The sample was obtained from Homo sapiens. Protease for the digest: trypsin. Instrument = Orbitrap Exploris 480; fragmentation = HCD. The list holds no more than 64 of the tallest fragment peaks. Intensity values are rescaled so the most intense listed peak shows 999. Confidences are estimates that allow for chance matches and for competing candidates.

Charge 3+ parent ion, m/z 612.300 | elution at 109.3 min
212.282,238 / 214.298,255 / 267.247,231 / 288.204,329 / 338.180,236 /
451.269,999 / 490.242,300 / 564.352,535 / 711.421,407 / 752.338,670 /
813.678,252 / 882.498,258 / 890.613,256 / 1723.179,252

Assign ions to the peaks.
288.204 y2, 451.269 y3, 490.242 b4, 564.352 y4, 711.421 y5, 752.338 b6

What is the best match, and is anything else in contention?
GREFFDSNGNFLYRI, secure

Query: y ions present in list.
y2, y3, y4 and y5.

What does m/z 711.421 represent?
m/z: 711.421 | Ion: y5 | Description: the last 5 residues (FLYRI), charge 1+

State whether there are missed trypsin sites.
Yes, 2: after R2 and R14.

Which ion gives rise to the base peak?
The annotation at m/z 451.269 is y3, which stands for the last 3 residues (YRI), charge 1+.